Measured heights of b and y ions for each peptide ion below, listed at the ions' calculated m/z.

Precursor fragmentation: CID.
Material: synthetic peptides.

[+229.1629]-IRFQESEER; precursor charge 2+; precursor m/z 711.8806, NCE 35
	[304.162, 889] y2+
	[343.254, 60] b1+
	[387.745, 10] b4++
	[433.204, 20] y3+
	[452.266, 80] b5++
	[495.782, 30] b6++
	[499.355, 90] b2+
	[520.236, 539] y4+
	[540.757, 40] y8++
	[560.303, 140] b7++
	[624.825, 460] b8++
	[646.424, 40] b3+
	[649.279, 60] y5+
	[774.482, 80] b4+
	[777.337, 50] y6+
	[903.525, 519] b5+
	[924.406, 190] y7+
	[990.557, 70] b6+
	[1080.507, 30] y8+
	[1119.600, 999] b7+
	[1248.642, 430] b8+

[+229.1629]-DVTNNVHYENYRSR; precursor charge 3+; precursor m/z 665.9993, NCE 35
	[262.151, 100] y2+
	[345.197, 240] b1+
	[348.183, 420] y5++
	[412.704, 80] y6++
	[418.252, 40] y3+
	[444.266, 200] b2+
	[494.236, 160] y7++
	[505.267, 779] b7++
	[545.313, 220] b3+
	[562.765, 320] y8++
	[581.315, 120] y4+
	[586.799, 300] b8++
	[612.299, 519] y9++
	[651.320, 859] b9++
	[659.356, 260] b4+
	[669.321, 40] y10++
	[695.358, 200] y5+
	[708.341, 140] b10++
	[726.342, 80] y11++
	[773.399, 759] b5+
	[776.866, 260] y12++
	[789.873, 100] b11++
	[824.401, 200] y6+
	[826.400, 859] y13++
	[867.924, 340] b12++
	[872.468, 999] b6+
	[911.440, 559] b13++
	[987.464, 240] y7+
	[1009.526, 60] b7+
	[1124.523, 100] y8+
	[1172.590, 40] b8+
	[1301.632, 120] b9+

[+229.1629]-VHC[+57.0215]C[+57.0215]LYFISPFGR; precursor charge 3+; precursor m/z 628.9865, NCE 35
	[233.652, 20] b2++
	[313.668, 50] b3++
	[329.239, 30] b1+
	[393.683, 370] b4++
	[450.225, 629] b5++
	[466.298, 130] b2+
	[476.262, 270] y4+
	[493.758, 40] y8++
	[531.757, 999] b6++
	[550.300, 20] y9++
	[563.294, 619] y5+
	[605.291, 589] b7++
	[661.833, 240] b8++
	[676.378, 509] y6+
	[705.349, 200] b9++
	[710.331, 50] y11++
	[753.875, 20] b10++
	[778.860, 20] y12++
	[786.359, 20] b4+
	[823.446, 529] y7+
	[899.443, 80] b5+
	[986.509, 270] y8+
	[1062.506, 40] b6+
	[1099.594, 60] y9+
	[1209.575, 10] b7+
	[1259.624, 10] y10+

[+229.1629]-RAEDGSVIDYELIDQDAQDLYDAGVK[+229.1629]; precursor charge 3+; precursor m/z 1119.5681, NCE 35
	[351.193, 20] b4++
	[359.718, 20] y5++
	[376.276, 235] y1+
	[386.271, 20] b1+
	[457.308, 20] b2+
	[472.754, 59] b7++
	[475.344, 59] y2+
	[529.296, 78] b8++
	[532.366, 215] y3+
	[555.306, 39] y8++
	[586.809, 705] b9++
	[603.403, 431] y4+
	[668.341, 59] b10++
	[701.378, 529] b4+
	[718.430, 274] y5+
	[732.862, 274] b11++
	[758.399, 98] b5+
	[776.396, 39] y12++
	[789.404, 372] b12++
	[833.910, 39] y13++
	[845.431, 235] b6+
	[881.493, 450] y6+
	[890.452, 59] y14++
	[903.460, 999] b14++
	[944.500, 157] b7+
	[946.994, 39] y15++
	[967.489, 176] b15++
	[994.577, 470] y7+
	[1011.515, 39] y16++
	[1025.002, 548] b16++
	[1057.584, 294] b8+
	[1060.521, 411] b17++
	[1093.047, 294] y17++
	[1109.604, 196] y8+
	[1124.550, 59] b18++
	[1150.560, 39] y18++
	[1172.611, 411] b9+
	[1182.064, 999] b19++
	[1237.663, 176] y9+
	[1238.606, 529] b20++
	[1256.636, 59] y20++
	[1300.152, 98] y21++
	[1308.700, 353] y10+
	[1320.137, 431] b21++
	[1328.663, 157] y22++
	[1335.674, 98] b10+
	[1377.651, 960] b22++
	[1386.177, 59] y23++
	[1413.169, 176] b23++
	[1423.727, 157] y11+
	[1441.680, 176] b24++
	[1450.698, 39] y24++
	[1464.717, 157] b11+
	[1491.214, 215] b25++
	[1551.785, 274] y12+
	[1577.801, 118] b12+
	[1666.812, 294] y13+
	[1690.885, 118] b13+
	[1779.896, 78] y14+
	[1805.912, 137] b14+
	[1892.980, 59] y15+

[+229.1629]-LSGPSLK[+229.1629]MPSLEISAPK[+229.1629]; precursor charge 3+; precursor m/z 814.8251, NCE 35
	[316.202, 30] y4++
	[343.254, 150] b1+
	[376.276, 150] y1+
	[430.286, 110] b2+
	[473.328, 999] y2+
	[487.308, 80] b3+
	[544.366, 170] y3+
	[571.371, 739] b7++
	[584.361, 10] b4+
	[585.850, 10] y9++
	[631.398, 450] y4+
	[636.891, 649] b8++
	[651.370, 10] y10++
	[671.393, 60] b5+
	[685.418, 50] b9++
	[728.934, 380] b10++
	[744.482, 340] y5+
	[784.477, 90] b6+
	[785.476, 190] b11++
	[829.999, 30] y11++
	[849.997, 679] b12++
	[873.524, 180] y6+
	[886.541, 60] y12++
	[906.539, 330] b13++
	[950.055, 280] b14++
	[978.584, 230] y14++
	[985.573, 549] b15++
	[986.608, 160] y7+
	[1007.095, 270] y15++
	[1034.100, 20] b16++
	[1050.611, 290] y16++
	[1073.640, 50] y8+
	[1141.734, 80] b7+
	[1170.693, 400] y9+
	[1272.775, 90] b8+
	[1301.734, 90] y10+
	[1698.986, 10] b12+
	[1812.071, 10] b13+

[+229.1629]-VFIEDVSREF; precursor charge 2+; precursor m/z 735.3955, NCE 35
	[329.239, 170] b1+
	[451.230, 20] y3+
	[476.307, 150] b2+
	[538.262, 40] y4+
	[588.335, 290] b8++
	[589.391, 130] b3+
	[637.330, 909] y5+
	[652.856, 200] b9++
	[718.434, 170] b4+
	[752.357, 140] y6+
	[833.461, 999] b5+
	[881.400, 100] y7+
	[932.529, 140] b6+
	[994.484, 130] y8+
	[1019.561, 60] b7+
	[1141.552, 350] y9+

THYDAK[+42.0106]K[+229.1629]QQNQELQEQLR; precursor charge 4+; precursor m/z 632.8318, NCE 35
	[239.114, 60] b2+
	[259.106, 10] b4++
	[273.156, 20] y4++
	[288.203, 80] y2+
	[337.185, 60] y5++
	[372.540, 50] b7+++
	[379.677, 80] b6++
	[393.727, 150] y6++
	[402.177, 40] b3+
	[415.226, 60] b8+++
	[416.262, 170] y3+
	[458.248, 240] y7++
	[495.926, 90] b10+++
	[517.204, 60] b4+
	[522.278, 90] y8++
	[545.304, 539] y4+
	[558.306, 290] b7++
	[579.299, 150] y9++
	[581.627, 999] b12+++
	[588.241, 140] b5+
	[590.994, 90] y12+++
	[619.322, 809] b13+++
	[622.335, 180] b8++
	[643.328, 70] y10++
	[647.695, 60] y13+++
	[662.008, 460] b14+++
	[671.374, 100] y14+++
	[673.363, 829] y5+
	[686.365, 470] b9++
	[705.022, 260] b15+++
	[707.358, 110] y11++
	[709.717, 50] y15+++
	[743.386, 250] b10++
	[747.708, 30] b16+++
	[758.347, 140] b6+
	[764.071, 80] y16+++
	[785.403, 210] b17+++
	[786.447, 599] y6+
	[807.415, 190] b11++
	[809.757, 40] y17+++
	[871.937, 230] b12++
	[885.987, 30] y12++
	[915.489, 280] y7+
	[928.479, 170] b13++
	[992.508, 60] b14++
	[1043.548, 80] y8+
	[1057.029, 20] b15++
	[1157.591, 40] y9+

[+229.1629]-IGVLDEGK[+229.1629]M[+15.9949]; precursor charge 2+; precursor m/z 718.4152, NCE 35
	[343.254, 187] b1+
	[400.276, 129] b2+
	[499.344, 264] b3+
	[523.311, 19] y2+
	[580.333, 174] y3+
	[612.428, 187] b4+
	[635.892, 632] b8++
	[709.375, 999] y4+
	[727.455, 644] b5+
	[824.402, 110] y5+
	[856.498, 232] b6+
	[913.519, 32] b7+
	[937.486, 155] y6+
	[1036.555, 26] y7+
	[1093.576, 168] y8+

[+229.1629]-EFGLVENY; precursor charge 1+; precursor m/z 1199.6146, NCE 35
	[359.213, 80] b1+
	[506.281, 190] b2+
	[563.303, 410] b3+
	[676.387, 849] b4+
	[775.455, 919] b5+
	[841.409, 50] y7+
	[904.498, 999] b6+
	[1018.541, 739] b7+

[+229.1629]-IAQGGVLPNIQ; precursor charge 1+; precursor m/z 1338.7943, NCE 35
	[414.291, 20] b2+
	[471.256, 20] y4+
	[542.350, 70] b3+
	[599.371, 60] b4+
	[656.393, 200] b5+
	[755.461, 490] b6+
	[868.545, 999] b7+
	[965.598, 10] b8+
	[996.547, 20] y10+
	[1079.641, 130] b9+
	[1192.725, 300] b10+

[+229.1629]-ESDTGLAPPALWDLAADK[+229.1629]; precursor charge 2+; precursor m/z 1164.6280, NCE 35
	[359.213, 20] b1+
	[376.276, 110] y1+
	[446.245, 20] b2+
	[491.303, 30] y2+
	[561.272, 210] b3+
	[562.340, 80] y3+
	[633.377, 40] y4+
	[662.319, 50] b4+
	[713.401, 50] y11++
	[719.341, 170] b5+
	[746.461, 180] y5+
	[805.461, 40] y13++
	[832.425, 470] b6+
	[861.488, 70] y6+
	[903.462, 939] b7+
	[1000.515, 40] b8+
	[1047.567, 90] y7+
	[1231.688, 70] y9+
	[1281.689, 50] b11+
	[1328.741, 100] y10+
	[1425.794, 999] y11+
	[1467.768, 20] b12+
	[1496.831, 160] y12+
	[1582.795, 90] b13+
	[1609.915, 20] y13+
	[1666.937, 40] y14+
	[1695.879, 20] b14+
	[1766.916, 30] b15+
	[1767.984, 100] y15+
	[1837.953, 20] b16+
	[1952.980, 70] b17+
	[1970.043, 10] y17+

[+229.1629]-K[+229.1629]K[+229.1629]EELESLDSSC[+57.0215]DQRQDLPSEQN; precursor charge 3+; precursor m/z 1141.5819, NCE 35
	[537.368, 30] b3++
	[574.247, 80] y5+
	[587.428, 30] b1+
	[601.889, 90] b4++
	[658.431, 40] b5++
	[687.331, 70] y6+
	[722.953, 130] b6++
	[766.469, 50] b7++
	[823.011, 50] b8++
	[832.352, 30] y14++
	[880.524, 999] b9++
	[924.040, 30] b10++
	[944.686, 20] b2+
	[967.556, 20] b11++
	[1047.571, 20] b12++
	[1073.729, 20] b3+
	[1086.517, 20] y9+
	[1105.085, 440] b13++
	[1169.114, 20] b14++
	[1202.771, 20] b4+
	[1214.576, 140] y10+
	[1247.165, 50] b15++
	[1311.194, 50] b16++
	[1315.855, 10] b5+
	[1329.603, 10] y11+
	[1368.708, 410] b17++
	[1425.250, 559] b18++
	[1444.898, 20] b6+
	[1489.634, 10] y12+
	[1517.292, 20] b20++
	[1531.930, 20] b7+
	[1576.666, 10] y13+
	[1581.813, 60] b21++
	[1645.843, 10] b22++
	[1663.698, 100] y14+
	[1760.041, 50] b9+
	[1778.725, 10] y15+
	[1978.841, 10] y17+

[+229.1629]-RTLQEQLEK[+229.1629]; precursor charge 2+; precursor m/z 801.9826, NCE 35
	[376.276, 927] y1+
	[386.271, 180] b1+
	[429.256, 12] b5++
	[438.255, 12] y5++
	[487.319, 108] b2+
	[493.285, 72] b6++
	[505.318, 337] y2+
	[549.827, 60] b7++
	[600.403, 144] b3+
	[614.348, 253] b8++
	[618.402, 301] y3+
	[728.462, 445] b4+
	[746.461, 686] y4+
	[857.504, 903] b5+
	[875.504, 265] y5+
	[985.563, 277] b6+
	[1003.562, 205] y6+
	[1098.647, 217] b7+
	[1116.646, 289] y7+
	[1217.694, 518] y8+
	[1227.689, 999] b8+

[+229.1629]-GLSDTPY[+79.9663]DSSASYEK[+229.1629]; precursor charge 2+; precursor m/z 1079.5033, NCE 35
	[376.276, 200] y1+
	[400.276, 70] b2+
	[487.308, 90] b3+
	[505.318, 70] y2+
	[602.335, 969] b4+
	[668.382, 90] y3+
	[703.382, 330] b5+
	[728.316, 20] y10++
	[755.414, 110] y4+
	[778.840, 40] y11++
	[800.435, 20] b6+
	[826.451, 100] y5+
	[836.353, 30] y12++
	[879.869, 30] y13++
	[913.483, 80] y6+
	[936.411, 20] y14++
	[1000.515, 999] y7+
	[1043.465, 230] b7+
	[1115.542, 60] y8+
	[1158.492, 400] b8+
	[1245.524, 20] b9+
	[1358.571, 60] y9+
	[1403.593, 40] b11+
	[1455.624, 400] y10+
	[1556.672, 490] y11+
	[1653.688, 60] b13+
	[1671.699, 30] y12+
	[1758.731, 20] y13+
	[1782.731, 130] b14+
	[1871.815, 20] y14+